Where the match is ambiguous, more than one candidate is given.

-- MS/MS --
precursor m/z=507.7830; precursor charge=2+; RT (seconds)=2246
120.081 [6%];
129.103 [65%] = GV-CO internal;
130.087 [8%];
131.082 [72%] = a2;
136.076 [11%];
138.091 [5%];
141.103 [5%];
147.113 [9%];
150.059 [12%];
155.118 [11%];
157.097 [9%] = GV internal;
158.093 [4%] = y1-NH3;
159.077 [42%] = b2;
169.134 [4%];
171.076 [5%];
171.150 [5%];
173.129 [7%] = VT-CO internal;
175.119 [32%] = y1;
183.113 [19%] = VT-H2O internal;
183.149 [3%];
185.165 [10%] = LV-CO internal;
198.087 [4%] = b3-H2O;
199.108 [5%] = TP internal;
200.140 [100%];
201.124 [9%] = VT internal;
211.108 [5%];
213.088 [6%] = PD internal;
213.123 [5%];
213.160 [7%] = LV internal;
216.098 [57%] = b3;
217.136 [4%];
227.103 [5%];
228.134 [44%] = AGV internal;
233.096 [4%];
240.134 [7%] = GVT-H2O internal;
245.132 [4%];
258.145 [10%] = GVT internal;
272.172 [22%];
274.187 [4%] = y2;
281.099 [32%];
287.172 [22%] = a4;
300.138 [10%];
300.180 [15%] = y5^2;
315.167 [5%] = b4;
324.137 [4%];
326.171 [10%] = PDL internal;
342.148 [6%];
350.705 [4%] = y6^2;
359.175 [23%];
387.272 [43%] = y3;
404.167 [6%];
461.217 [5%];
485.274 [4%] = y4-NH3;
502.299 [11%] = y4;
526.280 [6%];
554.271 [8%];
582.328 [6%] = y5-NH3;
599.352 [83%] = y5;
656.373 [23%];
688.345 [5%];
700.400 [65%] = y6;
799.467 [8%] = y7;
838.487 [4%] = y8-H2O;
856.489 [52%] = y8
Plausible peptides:
  SAGVTPDLVR (almost certain)
PTMs: none | Error: +0.9 ppm | Explained intensity: 67% | Cleavages seen: 8 of 9 | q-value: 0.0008 | Precursor neutral mass: 1013.551 Da

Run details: Sample conditions: organism: Clostridium kluyveri-dominated enrichment culture; material: cell pellet; medium: mineral medium. The protein sample was treated with trypsin for digestion. These are HCD spectra acquired on Q Exactive.